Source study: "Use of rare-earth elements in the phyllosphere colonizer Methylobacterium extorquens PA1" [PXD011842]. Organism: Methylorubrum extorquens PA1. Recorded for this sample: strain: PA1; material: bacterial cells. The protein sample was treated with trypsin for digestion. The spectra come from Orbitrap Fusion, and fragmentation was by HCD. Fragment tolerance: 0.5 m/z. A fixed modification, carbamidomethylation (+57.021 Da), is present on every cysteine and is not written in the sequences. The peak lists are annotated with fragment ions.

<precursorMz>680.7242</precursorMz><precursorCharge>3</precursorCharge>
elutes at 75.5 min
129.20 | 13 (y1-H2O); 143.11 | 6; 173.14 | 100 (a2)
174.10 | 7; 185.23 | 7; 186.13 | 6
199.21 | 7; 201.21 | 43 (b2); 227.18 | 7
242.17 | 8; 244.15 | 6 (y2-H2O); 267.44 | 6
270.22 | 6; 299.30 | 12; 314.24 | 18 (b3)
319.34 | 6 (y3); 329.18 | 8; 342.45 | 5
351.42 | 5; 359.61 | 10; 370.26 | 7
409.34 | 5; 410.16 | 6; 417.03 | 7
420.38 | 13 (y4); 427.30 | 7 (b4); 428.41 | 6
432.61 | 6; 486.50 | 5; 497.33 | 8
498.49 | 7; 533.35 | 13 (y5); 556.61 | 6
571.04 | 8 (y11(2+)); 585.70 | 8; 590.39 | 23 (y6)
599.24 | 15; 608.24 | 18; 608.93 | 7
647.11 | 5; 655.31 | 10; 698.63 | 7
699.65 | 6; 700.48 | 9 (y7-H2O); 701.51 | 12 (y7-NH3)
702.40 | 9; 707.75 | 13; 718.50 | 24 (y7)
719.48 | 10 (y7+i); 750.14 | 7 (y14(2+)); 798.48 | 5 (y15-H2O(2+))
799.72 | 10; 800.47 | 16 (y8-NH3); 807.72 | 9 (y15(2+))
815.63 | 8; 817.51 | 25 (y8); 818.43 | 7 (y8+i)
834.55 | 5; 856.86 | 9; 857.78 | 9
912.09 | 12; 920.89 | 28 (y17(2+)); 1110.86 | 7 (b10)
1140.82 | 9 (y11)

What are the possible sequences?
SILIDEKTPILVQGITGDK
Confidence: 99%

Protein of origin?
Succinate--CoA ligase [ADP-forming] subunit alpha (mtkB, A0A1S1P988), residues 2 to 20.

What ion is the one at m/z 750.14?
At m/z 750.14 the ion is y14(2+), which denotes the last 14 residues (EKTPILVQGITGDK), charge 2+.